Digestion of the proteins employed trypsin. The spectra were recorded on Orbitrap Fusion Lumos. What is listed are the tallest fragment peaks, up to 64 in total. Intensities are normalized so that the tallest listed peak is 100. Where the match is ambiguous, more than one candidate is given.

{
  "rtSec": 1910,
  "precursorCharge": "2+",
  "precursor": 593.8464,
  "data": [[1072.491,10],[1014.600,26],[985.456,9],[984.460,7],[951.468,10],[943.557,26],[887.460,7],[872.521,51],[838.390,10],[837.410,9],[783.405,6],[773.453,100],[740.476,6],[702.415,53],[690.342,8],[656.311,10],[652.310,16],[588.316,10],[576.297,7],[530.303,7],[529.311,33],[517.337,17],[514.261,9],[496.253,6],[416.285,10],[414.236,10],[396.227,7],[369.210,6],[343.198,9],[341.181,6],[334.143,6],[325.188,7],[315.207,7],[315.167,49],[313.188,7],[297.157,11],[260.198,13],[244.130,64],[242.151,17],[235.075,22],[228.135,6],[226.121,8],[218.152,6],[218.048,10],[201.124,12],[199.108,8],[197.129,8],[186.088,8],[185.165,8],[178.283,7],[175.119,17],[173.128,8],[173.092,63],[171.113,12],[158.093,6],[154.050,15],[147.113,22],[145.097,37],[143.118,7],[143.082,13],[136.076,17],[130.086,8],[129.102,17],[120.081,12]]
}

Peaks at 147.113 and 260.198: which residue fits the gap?
The two peaks differ by 113.085; this matches leucine or isoleucine (L/I), residue mass 113.084.

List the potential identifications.
TAAAVAGQTGVIK
Probability correct: 0.99

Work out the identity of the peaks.
| m/z | ion |
|---|---|
| 773.453 | y8 |
| 244.130 | b3 |
| 173.092 | b2 |
| 702.415 | y7 |
| 872.521 | y9 |
| 315.167 | b4 |
| 145.097 | a2 |
| 1014.600 | y11 |
| 943.557 | y10 |
| 147.113 | y1 |
| 129.102 | y1-18 |
| 517.337 | y5 |
| 242.151 | internal-AAV |
| 143.082 | internal-AA |
| 260.198 | y2 |
| 171.113 | internal-AV |
| 297.157 | b4-18 |
| 416.285 | y4 |
| 414.236 | b5 |
| 343.198 | y7-17^2 |
| 226.121 | b3-18 |
| 130.086 | y1-17 |
| 186.088 | internal-GQ |
| 143.118 | internal-AV-28 |
| 396.227 | b5-18 |
| 313.188 | internal-AAAV |
| 158.093 | internal-GQ-28 |
| 228.135 | internal-VAG |

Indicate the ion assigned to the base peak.
m/z 773.453 is due to y8, that is, the last 8 residues (AGQTGVIK), charge 1+.

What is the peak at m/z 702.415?
m/z 702.415, ion y7, the last 7 residues (GQTGVIK), charge 1+.